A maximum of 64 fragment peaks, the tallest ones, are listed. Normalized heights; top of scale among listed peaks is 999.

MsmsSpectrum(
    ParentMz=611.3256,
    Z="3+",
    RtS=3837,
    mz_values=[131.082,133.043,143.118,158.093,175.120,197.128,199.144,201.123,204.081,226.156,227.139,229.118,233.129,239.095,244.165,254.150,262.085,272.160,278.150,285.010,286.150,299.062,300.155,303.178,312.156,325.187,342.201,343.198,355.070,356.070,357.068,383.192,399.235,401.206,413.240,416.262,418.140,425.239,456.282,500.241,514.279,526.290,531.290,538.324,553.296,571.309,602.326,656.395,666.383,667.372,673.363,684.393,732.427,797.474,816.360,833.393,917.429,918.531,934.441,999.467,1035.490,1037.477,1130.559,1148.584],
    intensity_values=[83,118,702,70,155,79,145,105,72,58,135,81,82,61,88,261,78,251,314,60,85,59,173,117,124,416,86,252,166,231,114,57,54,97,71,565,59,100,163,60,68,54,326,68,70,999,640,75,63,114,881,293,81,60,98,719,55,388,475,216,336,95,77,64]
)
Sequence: (cam)-LTAIDILTTC(cam)AADIQR
Match probability: 0.70
Observed mass: 1830.955 Da
Peak assignments: 133.043 imm. C(cam), 143.118 a1, 158.093 y1-NH3, 175.120 y1, 201.123 int ID-CO, 229.118 int ID, 244.165 a2, 254.150 b2-H2O, 262.085 int TC(cam), 272.160 b2, 286.150 y2-NH3, 300.155 int AID, 303.178 y2, 325.187 b3-H2O, 342.201 int IDI, 343.198 b3, 399.235 y3-NH3, 401.206 int TAID, 413.240 int AIDI, 416.262 y3, 418.140 int C(cam)AAD, 456.282 b4, 531.290 y4, 553.296 b5-H2O, 571.309 b5, 602.326 y5, 656.395 a6, 666.383 b6-H2O, 673.363 y6, 684.393 b6, 797.474 b7, 816.360 y7-NH3, 833.393 y7, 934.441 y8, 1035.490 y9, 1130.559 y10-H2O

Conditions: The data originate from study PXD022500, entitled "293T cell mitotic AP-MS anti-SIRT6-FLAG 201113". The sample material stems from Homo sapiens. Paclitaxel-arrested 293T cells lysed, anti-FLAG immunoprecipitation, SDS-PAGE, in-gel tryptic digestion; nano-LC C18 120 min gradient, Q Exactive HF-X DDA, ion trap CID MS/MS; Sequest HT/Proteome Discoverer and SAINT scoring. Experimental condition: strain: HEK293T; material: cells; treatment: paclitaxel (mitotic arrest); time: mitosis; medium: DMEM with 10% fetal bovine serum; extract: anti-FLAG immunoprecipitation, in-gel digest. Cleavage enzyme: trypsin. The spectra were recorded with HCD fragmentation.